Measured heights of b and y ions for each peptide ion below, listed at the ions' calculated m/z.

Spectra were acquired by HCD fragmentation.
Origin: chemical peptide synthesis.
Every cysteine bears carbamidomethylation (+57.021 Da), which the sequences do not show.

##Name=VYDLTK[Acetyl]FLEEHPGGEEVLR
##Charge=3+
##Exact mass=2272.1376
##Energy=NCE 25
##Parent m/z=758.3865
mz  Abund  annotation
175.119  20  y1
263.139  150  b2
378.166  260  b3
428.730  30  y8++
491.250  50  b4
497.259  30  y9++
561.781  40  y10++
592.298  30  b5
626.302  130  y11++
682.844  160  y12++
756.378  340  y13++
762.403  30  b6
841.431  350  y14++
856.452  210  y8
891.955  529  y15++
909.472  20  b7
948.497  250  y16++
993.511  40  y9
1006.010  999  y17++
1087.542  140  y18++
1122.554  20  y10
1251.596  30  y11
1364.680  10  y12
1511.749  10  y13

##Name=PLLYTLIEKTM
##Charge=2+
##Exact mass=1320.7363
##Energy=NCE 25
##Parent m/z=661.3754
mz  Abund  annotation
150.058  120  y1
211.144  989  b2
251.106  519  y2
324.228  729  b3
379.201  340  y3
487.292  340  b4
508.244  340  y4
586.850  549  b10++
621.328  360  y5
701.423  310  b6
734.412  320  y6
814.507  260  b7
835.459  440  y7
943.550  260  b8
998.523  749  y8
1071.645  280  b9
1111.607  999  y9
1224.691  150  y10

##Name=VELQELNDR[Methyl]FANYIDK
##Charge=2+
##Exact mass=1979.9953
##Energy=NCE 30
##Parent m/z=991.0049
mz  Abund  annotation
147.113  350  y1
229.118  779  b2
262.140  999  y2
342.202  140  b3
375.224  490  y3
538.287  140  y4
599.304  120  b5
652.330  140  y5
712.388  90  b6
722.365  270  b12++
723.367  80  y6
803.897  280  b13++
820.407  230  y13++
870.436  160  y7
876.949  669  y14++
941.471  120  y15++
1040.552  300  y8
1269.622  240  y10
1329.680  280  b11
1382.706  120  y11
1443.723  150  b12
1511.749  100  y12
1606.786  250  b13
1639.807  110  y13
1834.897  110  b15

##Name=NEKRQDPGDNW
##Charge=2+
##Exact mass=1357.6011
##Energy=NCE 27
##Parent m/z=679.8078
mz  Abund  annotation
205.097  140  y1
244.093  30  b2
319.140  140  y2
386.191  20  b6++
463.228  20  b8++
520.741  190  b9++
528.289  60  b4
558.265  120  y9++
577.763  250  b10++
588.241  719  y5
622.786  30  y10++
656.347  30  b5
703.268  20  y6
771.374  999  b6
868.427  20  b7
925.449  30  b8
987.428  50  y8
1040.476  180  b9
1115.523  40  y9
1154.518  60  b10

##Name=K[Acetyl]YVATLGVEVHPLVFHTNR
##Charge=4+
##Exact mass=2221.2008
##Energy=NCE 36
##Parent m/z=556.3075
mz  Abund  annotation
175.119  30  y1
264.138  20  y4++
289.162  20  y2
334.176  230  b2
390.210  100  y3
433.245  170  b3
443.748  20  y7++
492.275  250  y8++
527.268  110  y4
551.811  170  b10++
560.804  120  y9++
605.329  40  b5
674.337  160  y5
674.860  70  y11++
724.394  30  y12++
752.905  240  y13++
773.405  140  y6
809.447  80  y14++
859.970  80  y15++
886.489  100  y7
895.489  70  y16++
983.542  999  y8
1120.601  210  y9
1219.669  30  y10
1348.712  30  y11

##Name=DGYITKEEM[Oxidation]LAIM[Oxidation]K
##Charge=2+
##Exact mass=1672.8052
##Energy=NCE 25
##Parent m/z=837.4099
mz  Abund  annotation
147.113  170  y1
294.148  689  y2
336.119  709  b3
407.232  320  y3
449.203  140  b4
478.269  240  y4
550.251  200  b5
591.353  80  y5
598.779  110  b10++
613.312  340  y10++
634.297  240  b11++
669.854  320  y11++
678.346  80  b6
738.389  70  y6
751.386  60  y12++
779.896  999  y13++
807.388  160  b7
867.431  170  y7
936.431  120  b8
996.474  350  y8
1083.466  90  b9
1124.569  270  y9
1196.550  110  b10
1225.617  490  y10
1267.588  300  b11
1338.701  100  y11
1380.672  330  b12
1527.707  60  b13